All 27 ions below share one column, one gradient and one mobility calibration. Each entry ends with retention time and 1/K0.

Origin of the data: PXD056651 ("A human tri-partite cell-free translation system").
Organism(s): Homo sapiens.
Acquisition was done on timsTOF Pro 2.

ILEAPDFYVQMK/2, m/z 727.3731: 82.9 min, 1/K0 1.001
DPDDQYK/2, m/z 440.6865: 11.2 min, 1/K0 0.764
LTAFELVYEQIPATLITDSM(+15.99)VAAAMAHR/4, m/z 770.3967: 105.1 min, 1/K0 1.008
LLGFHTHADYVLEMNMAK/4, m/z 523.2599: 74.8 min, 1/K0 0.828
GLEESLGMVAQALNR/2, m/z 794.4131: 97.0 min, 1/K0 1.112
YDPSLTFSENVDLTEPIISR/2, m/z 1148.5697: 97.7 min, 1/K0 1.234
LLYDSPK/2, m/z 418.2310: 32.0 min, 1/K0 0.773
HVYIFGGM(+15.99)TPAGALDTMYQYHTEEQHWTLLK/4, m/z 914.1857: 91.7 min, 1/K0 1.111
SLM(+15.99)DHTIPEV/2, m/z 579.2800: 56.2 min, 1/K0 0.892
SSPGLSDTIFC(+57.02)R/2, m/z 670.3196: 64.7 min, 1/K0 0.943
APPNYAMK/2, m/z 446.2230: 21.4 min, 1/K0 0.765
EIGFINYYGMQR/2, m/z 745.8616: 78.1 min, 1/K0 1.031
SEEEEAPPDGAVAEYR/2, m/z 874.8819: 41.3 min, 1/K0 1.040
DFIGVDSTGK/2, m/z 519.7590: 47.5 min, 1/K0 0.825
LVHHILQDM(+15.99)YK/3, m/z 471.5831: 25.2 min, 1/K0 0.774
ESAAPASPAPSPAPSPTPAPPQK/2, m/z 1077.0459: 45.2 min, 1/K0 1.162
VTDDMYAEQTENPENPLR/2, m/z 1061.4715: 57.1 min, 1/K0 1.154
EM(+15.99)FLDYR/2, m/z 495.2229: 49.3 min, 1/K0 0.835
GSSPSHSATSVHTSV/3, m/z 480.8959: 15.4 min, 1/K0 0.738
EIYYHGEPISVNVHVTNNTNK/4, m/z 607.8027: 55.4 min, 1/K0 0.912
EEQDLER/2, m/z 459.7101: 11.6 min, 1/K0 0.790
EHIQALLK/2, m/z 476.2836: 34.0 min, 1/K0 0.837
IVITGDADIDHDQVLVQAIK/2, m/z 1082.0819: 79.6 min, 1/K0 1.266
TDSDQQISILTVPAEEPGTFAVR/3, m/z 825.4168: 95.4 min, 1/K0 0.943
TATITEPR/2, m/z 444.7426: 19.8 min, 1/K0 0.778
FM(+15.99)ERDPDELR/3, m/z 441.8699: 25.9 min, 1/K0 0.747
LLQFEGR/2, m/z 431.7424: 44.8 min, 1/K0 0.789